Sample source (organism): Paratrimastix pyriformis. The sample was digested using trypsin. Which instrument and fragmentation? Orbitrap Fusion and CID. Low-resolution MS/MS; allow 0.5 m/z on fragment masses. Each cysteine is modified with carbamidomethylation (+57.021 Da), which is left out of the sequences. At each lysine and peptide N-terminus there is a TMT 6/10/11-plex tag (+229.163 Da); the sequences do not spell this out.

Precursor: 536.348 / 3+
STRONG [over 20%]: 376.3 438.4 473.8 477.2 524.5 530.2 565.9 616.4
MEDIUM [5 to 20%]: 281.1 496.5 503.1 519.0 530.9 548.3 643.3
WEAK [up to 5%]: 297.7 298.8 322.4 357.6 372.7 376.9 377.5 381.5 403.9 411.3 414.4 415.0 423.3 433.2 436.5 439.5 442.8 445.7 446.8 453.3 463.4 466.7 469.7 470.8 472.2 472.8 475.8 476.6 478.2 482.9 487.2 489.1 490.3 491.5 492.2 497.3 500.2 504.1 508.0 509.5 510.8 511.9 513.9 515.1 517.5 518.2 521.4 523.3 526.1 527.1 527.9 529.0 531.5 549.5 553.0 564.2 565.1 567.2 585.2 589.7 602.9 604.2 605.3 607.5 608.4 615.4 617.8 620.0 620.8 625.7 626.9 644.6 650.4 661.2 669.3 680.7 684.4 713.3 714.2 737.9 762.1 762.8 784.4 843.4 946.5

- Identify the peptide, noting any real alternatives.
  - GLPPPALALATK | 99%

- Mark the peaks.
  376.3 [y1]; 477.2 [y2]; 548.3 [y3]; 438.4 [b7++]; 946.5 [b8]; 473.8 [b8++]; 565.9 [b10++]; 616.4 [b11++]; 643.3 [y4-H2O]; 478.2 [y2 iso1]

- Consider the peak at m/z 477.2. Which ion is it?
  m/z 477.2, ion y2, the last 2 residues (TK), charge 1+.

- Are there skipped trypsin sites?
  No.

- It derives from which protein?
  Phosphorylated CTD-interacting factor 1 (PAPYR_10961, A0ABQ8U7Q3), residues 805 to 816.